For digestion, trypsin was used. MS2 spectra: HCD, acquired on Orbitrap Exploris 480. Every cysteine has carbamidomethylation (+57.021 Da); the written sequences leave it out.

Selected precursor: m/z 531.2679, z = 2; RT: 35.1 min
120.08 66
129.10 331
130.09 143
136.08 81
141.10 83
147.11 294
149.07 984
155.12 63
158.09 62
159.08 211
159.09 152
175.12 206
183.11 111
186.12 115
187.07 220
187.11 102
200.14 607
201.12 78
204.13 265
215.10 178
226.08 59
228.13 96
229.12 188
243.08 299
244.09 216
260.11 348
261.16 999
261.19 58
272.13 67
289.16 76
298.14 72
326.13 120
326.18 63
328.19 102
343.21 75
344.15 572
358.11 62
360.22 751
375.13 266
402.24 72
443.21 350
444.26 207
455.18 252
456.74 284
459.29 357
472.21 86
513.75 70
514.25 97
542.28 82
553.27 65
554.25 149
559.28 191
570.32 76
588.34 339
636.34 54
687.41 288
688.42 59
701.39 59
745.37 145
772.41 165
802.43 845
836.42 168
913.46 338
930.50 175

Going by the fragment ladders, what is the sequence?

Precursor neutral mass is 1060.521 Da (m/z 531.2679, charge state 2+).

The y series goes from the C-terminus, and its starting value is water plus a proton (19.018):
y1 147.11: +128.09 = K
y2 204.13: +57.02 = G
y3 261.16: +57.03 = G
y4 360.22: +99.06 = V
y5 459.29: +99.07 = V
y6 588.34: +129.05 = E
y7 687.41: +99.07 = V
y8 802.43: +115.02 = D
From the last y ion up to MH+: 259.10 = a gap that may be C(+57.02) + V, or M + Q (this step gives no order)

From the N-terminus, the b series, with one proton (1.007) as its origin:
b2 260.11: +259.10 = a gap that may be C(+57.02) + V, or M + Q (this step gives no order)
b3 375.13: +115.02 = D

What the steps support is [gap 259.10]DVEVVGGK; they leave the rest open.

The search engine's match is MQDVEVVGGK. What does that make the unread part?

MQ weighs 259.099, for the gap of 259.10.
The peptide's calculated mass is 1060.522 Da.

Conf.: very strong, 99%
Peak identities:
129.10: y1-H2O
130.09: y1-NH3
147.11: y1
186.12: y2-H2O
187.11: y2-NH3
201.12: VE-CO internal
204.13: y2
215.10: DV internal
229.12: VE internal
243.08: b2-NH3
244.09: QD internal
260.11: b2
261.16: y3
326.13: DVE-H2O internal
328.19: VEV internal
344.15: DVE internal
358.11: b3-NH3
360.22: y4
375.13: b3
443.21: DVEV internal
456.74: y9-H2O++
459.29: y5
472.21: QDVE internal
570.32: y6-H2O
588.34: y6
687.41: y7
802.43: y8
913.46: y9-NH3